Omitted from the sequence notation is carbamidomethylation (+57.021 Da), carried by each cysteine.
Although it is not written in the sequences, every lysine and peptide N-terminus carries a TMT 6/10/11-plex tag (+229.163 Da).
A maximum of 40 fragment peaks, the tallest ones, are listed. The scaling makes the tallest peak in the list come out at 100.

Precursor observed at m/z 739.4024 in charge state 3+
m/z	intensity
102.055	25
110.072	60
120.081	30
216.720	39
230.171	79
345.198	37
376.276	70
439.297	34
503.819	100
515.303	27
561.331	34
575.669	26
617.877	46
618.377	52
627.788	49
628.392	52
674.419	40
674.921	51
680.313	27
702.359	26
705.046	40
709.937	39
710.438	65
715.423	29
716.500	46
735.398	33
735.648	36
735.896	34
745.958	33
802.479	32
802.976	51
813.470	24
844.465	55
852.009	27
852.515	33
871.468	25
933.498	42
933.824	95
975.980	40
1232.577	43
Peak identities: 376.276 is y1, 716.500 is y4, 110.072 is Imm-H, 230.171 is tag ion
Top hit: TVDMSDMGPSHIINIK (weak, 60%)
Observed mass: 2215.185 Da

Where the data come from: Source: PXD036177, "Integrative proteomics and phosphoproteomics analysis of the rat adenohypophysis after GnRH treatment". Origin (species): Rattus norvegicus. Experimental condition: material: adenohypophysis; multiplexed conditions: negative control and GnRH (gonadorelin) treated. For digestion, trypsin was used. Peptides were fragmented with HCD and the spectra were recorded on Q Exactive HF.